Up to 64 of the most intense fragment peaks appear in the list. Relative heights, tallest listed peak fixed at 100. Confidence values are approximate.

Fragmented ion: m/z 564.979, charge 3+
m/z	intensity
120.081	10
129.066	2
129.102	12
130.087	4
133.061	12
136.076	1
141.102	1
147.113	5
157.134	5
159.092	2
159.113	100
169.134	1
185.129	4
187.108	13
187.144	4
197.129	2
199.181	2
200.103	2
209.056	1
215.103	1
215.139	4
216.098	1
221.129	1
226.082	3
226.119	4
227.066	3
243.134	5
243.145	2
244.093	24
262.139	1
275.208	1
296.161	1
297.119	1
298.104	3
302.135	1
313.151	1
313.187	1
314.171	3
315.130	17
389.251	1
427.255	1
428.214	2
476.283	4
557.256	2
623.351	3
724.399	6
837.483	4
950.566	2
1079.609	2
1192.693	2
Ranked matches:
- SVDQALEILTFSNKK: 0.99
Modifications: none
Calculated mass: 1691.9094 Da
Share of listed intensity explained: 85%
Backbone bonds with an ion: 12 of 14
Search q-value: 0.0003
Source protein: Large ribosomal subunit protein uL22 (rplV, A0A191W6J7)
Location: 28-42
Observed mass: 1691.915 Da
Residues the ladder does not order: S1-V2, Q4-A5
Peak labels: 147.113: y1 | 275.208: y2 | 389.251: y3 | 476.283: y4 | 623.351: y5 | 724.399: y6 | 837.483: y7 | 950.566: y8 | 1079.609: y9 | 1192.693: y10 | 187.108: b2 | 302.135: b3 | 129.102: y1-H2O | 130.087: y1-NH3 | 159.113: a2 | 157.134: int(AL-CO) | 185.129: int(AL) | 187.144: int(LT-CO) | 197.129: int(LT-H2O) | 200.103: int(QA) | 215.103: int(VD) | 215.139: int(LT) | 216.098: int(DQ-CO) | 243.134: int(LE) | 243.145: int(NK) | 244.093: int(DQ) | 296.161: int(ALE-H2O) | 313.187: int(QAL) | 314.171: int(ALE) | 315.130: int(DQA) | 427.255: int(ALEI) | 428.214: int(DQAL) | 120.081: imm. F

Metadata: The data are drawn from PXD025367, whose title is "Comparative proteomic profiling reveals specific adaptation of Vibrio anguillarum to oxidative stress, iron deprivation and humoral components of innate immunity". The origin of the sample is Vibrio anguillarum. Enzyme used for proteolysis: trypsin. Mass spectrometer: Q Exactive. Fragmentation method: HCD.